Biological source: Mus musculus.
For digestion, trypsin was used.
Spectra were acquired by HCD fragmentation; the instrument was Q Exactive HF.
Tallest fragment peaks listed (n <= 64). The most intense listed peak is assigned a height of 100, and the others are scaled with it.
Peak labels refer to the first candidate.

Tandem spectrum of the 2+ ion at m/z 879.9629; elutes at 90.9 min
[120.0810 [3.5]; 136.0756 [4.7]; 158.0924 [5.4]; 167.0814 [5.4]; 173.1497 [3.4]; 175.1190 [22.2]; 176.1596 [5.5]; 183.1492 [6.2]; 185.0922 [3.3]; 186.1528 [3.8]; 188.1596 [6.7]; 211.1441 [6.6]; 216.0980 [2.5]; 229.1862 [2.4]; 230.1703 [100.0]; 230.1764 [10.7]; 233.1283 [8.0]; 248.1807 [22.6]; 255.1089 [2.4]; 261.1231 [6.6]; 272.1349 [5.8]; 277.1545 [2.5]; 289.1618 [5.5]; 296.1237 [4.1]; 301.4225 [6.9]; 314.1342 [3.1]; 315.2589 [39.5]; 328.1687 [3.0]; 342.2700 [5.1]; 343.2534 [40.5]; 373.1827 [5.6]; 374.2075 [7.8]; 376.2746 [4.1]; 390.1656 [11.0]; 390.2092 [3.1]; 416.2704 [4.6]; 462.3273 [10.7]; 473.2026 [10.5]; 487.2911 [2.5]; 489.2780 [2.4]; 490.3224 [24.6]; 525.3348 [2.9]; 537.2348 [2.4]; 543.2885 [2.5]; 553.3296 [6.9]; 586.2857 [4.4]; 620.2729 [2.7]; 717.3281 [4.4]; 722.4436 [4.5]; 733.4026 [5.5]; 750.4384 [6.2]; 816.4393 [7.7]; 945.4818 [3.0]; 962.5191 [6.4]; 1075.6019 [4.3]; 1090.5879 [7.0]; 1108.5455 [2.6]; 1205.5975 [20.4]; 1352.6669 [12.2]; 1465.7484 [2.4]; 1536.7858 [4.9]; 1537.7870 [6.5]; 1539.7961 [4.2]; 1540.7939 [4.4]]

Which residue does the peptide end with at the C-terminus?
Arginine [R].

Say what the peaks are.
175.1190 = y1 +R, 289.1618 = y2 +N, 390.2092 = y3 +T, 489.2780 = y4 +V, 733.4026 = y6 +LM, 343.2534 = b1 +[+229.1629]-I, 490.3224 = b2 +F, 750.4384 = b4 +PY, 158.0924 = y1-NH3, 272.1349 = y2-NH3, 373.1827 = y3-NH3, 816.4393 = y7-CH4SO, 945.4818 = y8-CH4SO, 1108.5455 = y9-CH4SO, 1205.5975 = y10-CH4SO, 1352.6669 = y11-CH4SO, 962.5191 = b6-CH4SO, 1075.6019 = b7-CH4SO, 315.2589 = a1, 462.3273 = a2, 722.4436 = a4, 390.1656 = PYE internal, 537.2348 = FPYE internal, 120.0810 = imm. F, 136.0756 = imm. Y, 230.1703 = cleaved tag

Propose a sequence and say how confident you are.
[+229.1629]-IFPYEM[+15.9949]LMVTNR
Assignment confidence: almost certain, 98%

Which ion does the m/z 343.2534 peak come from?
The ion observed at m/z 343.2534 is b1. It represents the first residue (I), charge 1+.